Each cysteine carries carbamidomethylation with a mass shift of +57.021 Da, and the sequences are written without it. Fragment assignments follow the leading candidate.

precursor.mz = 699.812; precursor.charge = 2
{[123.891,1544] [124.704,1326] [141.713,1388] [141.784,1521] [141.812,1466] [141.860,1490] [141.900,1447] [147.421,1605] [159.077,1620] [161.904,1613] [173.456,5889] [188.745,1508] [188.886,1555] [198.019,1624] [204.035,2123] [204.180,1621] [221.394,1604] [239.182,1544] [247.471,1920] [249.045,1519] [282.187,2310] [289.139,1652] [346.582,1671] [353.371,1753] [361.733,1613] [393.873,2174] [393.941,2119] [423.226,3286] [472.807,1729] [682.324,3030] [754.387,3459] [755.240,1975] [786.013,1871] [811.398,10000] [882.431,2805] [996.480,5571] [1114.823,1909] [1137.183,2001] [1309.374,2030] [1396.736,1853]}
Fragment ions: 282.187 is y2 +TR[+6.0201]; 754.387 is y6; 811.398 is y7 +G; 882.431 is y8 +A; 996.480 is y9 +N; 159.077 is a2
ID: GESENAGTNQETR[+6.0201]
Probability correct: 0.80
Neutral mass: 1397.609 Da

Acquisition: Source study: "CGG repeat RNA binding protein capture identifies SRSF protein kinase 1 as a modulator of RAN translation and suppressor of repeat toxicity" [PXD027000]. Species sampled: Homo sapiens. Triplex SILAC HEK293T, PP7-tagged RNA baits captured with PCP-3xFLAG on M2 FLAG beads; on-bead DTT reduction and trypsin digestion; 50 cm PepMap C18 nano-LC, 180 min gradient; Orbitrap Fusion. Sample details: strain: HEK293T; material: cells; extract: FLAG pull-down of PP7-tagged RNA. Protein cleavage by trypsin. Instrument used: Orbitrap Fusion. Fragmentation used: HCD.